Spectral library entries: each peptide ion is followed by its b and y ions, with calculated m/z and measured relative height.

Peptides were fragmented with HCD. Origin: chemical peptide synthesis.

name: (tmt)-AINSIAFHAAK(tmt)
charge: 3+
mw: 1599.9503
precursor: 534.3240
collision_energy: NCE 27
peaks:
  328.208: 63  # y4^2
  376.276: 29  # y1
  401.742: 18  # y5^2
  437.261: 9  # y6^2
  447.313: 68  # y2
  518.350: 100  # y3
  542.311: 66  # b8^2
  577.830: 49  # b9^2
  613.348: 9  # b10^2
  615.366: 16  # b4
  655.409: 29  # y4
  728.450: 12  # b5
  799.488: 46  # b6
  802.477: 8  # y5
  873.514: 5  # y6
  946.556: 49  # b7

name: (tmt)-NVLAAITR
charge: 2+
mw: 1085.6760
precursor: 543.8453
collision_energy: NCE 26
peaks:
  175.119: 100  # y1
  344.213: 46  # b1
  443.282: 52  # b2
  531.325: 11  # y5
  556.366: 31  # b3
  627.403: 52  # b4
  644.409: 51  # y6
  698.440: 98  # b5
  743.477: 29  # y7
  811.524: 82  # b6
  912.572: 65  # b7

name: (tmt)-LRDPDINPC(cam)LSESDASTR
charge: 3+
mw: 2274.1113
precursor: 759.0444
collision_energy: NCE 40
peaks:
  175.119: 23  # y1
  250.181: 6  # b2^2
  276.167: 4  # y2
  307.695: 32  # b3^2
  343.254: 6  # b1
  356.221: 3  # b4^2
  363.199: 5  # y3
  413.735: 100  # b5^2
  434.236: 59  # y4
  470.277: 5  # b6^2
  499.355: 5  # b2
  527.298: 30  # b7^2
  549.263: 6  # y5
  575.825: 7  # b8^2
  611.772: 1  # y11^2
  614.382: 16  # b3
  636.295: 18  # y6
  655.840: 6  # b9^2
  712.382: 1  # b10^2
  755.898: 1  # b11^2
  765.337: 9  # y7
  826.462: 32  # b5
  852.369: 34  # y8
  921.449: 2  # b14^2
  939.546: 5  # b6
  965.453: 20  # y9
  1053.589: 19  # b7
  1125.484: 12  # y10
  1222.537: 16  # y11
  1336.580: 2  # y12
  1449.664: 2  # y13
  1661.744: 1  # y15

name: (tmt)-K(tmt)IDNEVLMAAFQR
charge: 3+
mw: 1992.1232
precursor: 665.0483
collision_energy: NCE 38
peaks:
  175.119: 44  # y1
  294.218: 13  # b1^2
  303.178: 5  # y2
  350.760: 6  # b2^2
  408.273: 100  # b3^2
  450.246: 5  # y3
  465.295: 15  # b4^2
  521.283: 11  # y4
  529.816: 92  # b5^2
  579.350: 62  # b6^2
  587.428: 4  # b1
  592.320: 26  # y5
  635.892: 63  # b7^2
  701.412: 28  # b8^2
  723.361: 30  # y6
  736.931: 24  # b9^2
  772.450: 12  # b10^2
  815.539: 3  # b3
  836.445: 33  # y7
  910.013: 7  # b12^2
  929.582: 2  # b4
  935.513: 14  # y8
  1058.625: 5  # b5
  1064.556: 4  # y9
  1157.693: 3  # b6
  1178.599: 22  # y10
  1293.626: 6  # y11
  1406.710: 3  # y12

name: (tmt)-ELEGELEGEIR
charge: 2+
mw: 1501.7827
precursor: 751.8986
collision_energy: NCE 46
peaks:
  175.119: 100  # y1
  288.203: 58  # y2
  359.213: 62  # b1
  417.246: 2  # y3
  472.297: 23  # b2
  474.267: 24  # y4
  601.339: 27  # b3
  603.310: 4  # y5
  658.361: 30  # b4
  716.394: 10  # y6
  787.404: 54  # b5
  845.436: 1  # y7
  900.488: 9  # b6
  902.458: 11  # y8
  1029.530: 5  # b7
  1031.500: 3  # y9
  1086.552: 4  # b8
  1144.584: 4  # y10